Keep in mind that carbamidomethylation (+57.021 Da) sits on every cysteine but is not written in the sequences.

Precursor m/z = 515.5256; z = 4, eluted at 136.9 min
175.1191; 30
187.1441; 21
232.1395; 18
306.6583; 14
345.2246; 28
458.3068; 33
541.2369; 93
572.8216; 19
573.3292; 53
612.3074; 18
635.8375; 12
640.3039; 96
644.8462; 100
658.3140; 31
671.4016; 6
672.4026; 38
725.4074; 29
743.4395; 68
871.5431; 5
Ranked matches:
#1 EASRDVLGSSADKAVDLIGR	near certain, 99%
PTMs: none
Theoretical neutral mass: 2058.0705 Da
Backbone bonds with an ion: 11 of 19
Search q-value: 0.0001
Species: Pseudomonas putida
Observed mass: 2058.073 Da
Order not fixed by the main ion series: E1-V6, G8-S9, S10-D12
Annotated peaks:
y1 175.1191
y2 232.1395
y3 345.2246
y4 458.3068
y5 573.3292
y6 672.4026
y7 743.4395
y8 871.5431
y11^2 572.8216
y13^2 644.8462
b6 658.3140
y13-H2O^2 635.8375
b5-H2O 541.2369
b6-H2O 640.3039

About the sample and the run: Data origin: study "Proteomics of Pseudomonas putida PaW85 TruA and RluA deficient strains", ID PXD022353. The biological source of the sample is Pseudomonas putida KT2440. Recorded for this sample: strain: PaW85 (KT2440 isogenic); material: whole cells; genotype: truA deletion; medium: M9 glucose + casamino acids; time: mid-log phase. The protease here was trypsin. Measured on LTQ Orbitrap XL.